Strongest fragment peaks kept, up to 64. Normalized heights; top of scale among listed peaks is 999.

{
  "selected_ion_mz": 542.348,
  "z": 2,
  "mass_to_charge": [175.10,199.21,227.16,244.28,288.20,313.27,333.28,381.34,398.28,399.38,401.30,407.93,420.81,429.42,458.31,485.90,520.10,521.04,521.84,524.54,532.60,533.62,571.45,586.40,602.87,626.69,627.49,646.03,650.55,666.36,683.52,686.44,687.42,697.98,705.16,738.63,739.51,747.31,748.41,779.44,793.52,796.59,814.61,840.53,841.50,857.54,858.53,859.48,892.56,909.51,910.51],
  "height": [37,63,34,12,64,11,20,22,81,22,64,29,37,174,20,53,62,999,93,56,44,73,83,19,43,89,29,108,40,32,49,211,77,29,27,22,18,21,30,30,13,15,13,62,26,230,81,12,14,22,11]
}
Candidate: LIK(+43.01)DGLIIR, high, 90%
Theoretical neutral mass: 1082.6812 Da
Share of listed intensity explained: 44%
Bond coverage: 7 of 8
Species: Homo sapiens
Neutral mass: 1082.681 Da
Residues whose order the peaks leave open: G5-L6
Fragment matches: 857.54 -> y7, 686.44 -> y6, 429.42 -> y7²⁺, 571.45 -> y5, 858.53 -> y7+i, 398.28 -> b3, 687.42 -> y6+i, 401.30 -> y3, 288.20 -> y2, 199.21 -> a2, 840.53 -> y7-NH3, 485.90 -> y8²⁺, 683.52 -> b6, 175.10 -> y1, 227.16 -> b2, 666.36 -> b6-NH3, 779.44 -> b7-NH3, 841.50 -> y7-NH3+i, 399.38 -> b3+i, 909.51 -> b8, 381.34 -> b3-NH3, 796.59 -> b7, 892.56 -> b8-NH3, 910.51 -> b8+i

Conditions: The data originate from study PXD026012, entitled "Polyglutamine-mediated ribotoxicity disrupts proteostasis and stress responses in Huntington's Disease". Species listed for the study: Homo sapiens and Mus musculus. Experimental condition: method: CID, ion trap MS/MS peak list (MaxQuant). The digesting enzyme was trypsin. Fragment m/z values are accurate only to about 0.5.